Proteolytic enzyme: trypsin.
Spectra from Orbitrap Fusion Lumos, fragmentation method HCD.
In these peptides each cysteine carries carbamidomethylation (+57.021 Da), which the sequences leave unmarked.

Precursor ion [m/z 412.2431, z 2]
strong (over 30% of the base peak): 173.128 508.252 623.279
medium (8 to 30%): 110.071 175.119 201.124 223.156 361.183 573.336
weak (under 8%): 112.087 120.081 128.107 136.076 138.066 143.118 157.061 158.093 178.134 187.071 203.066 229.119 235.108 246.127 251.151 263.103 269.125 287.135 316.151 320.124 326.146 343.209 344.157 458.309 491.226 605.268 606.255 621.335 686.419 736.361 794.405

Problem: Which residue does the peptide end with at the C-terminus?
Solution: R, arginine.

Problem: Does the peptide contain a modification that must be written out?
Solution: No reportable modification.

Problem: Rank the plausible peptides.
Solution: HIDILGR, confident, 98%

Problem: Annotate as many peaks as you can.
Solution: 110.071 imm(H) | 112.087 imm(R-NH3) | 158.093 y1-NH3+ | 175.119 y1+ | 223.156 a2+ | 251.151 b2+ | 458.309 y4+ | 573.336 y5+ | 686.419 y6+

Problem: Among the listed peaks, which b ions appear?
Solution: b2.

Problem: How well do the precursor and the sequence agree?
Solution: Calculation gives m/z 412.2429, hence an error of +0.6 ppm.

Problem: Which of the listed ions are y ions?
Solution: y1, y4, y5 and y6.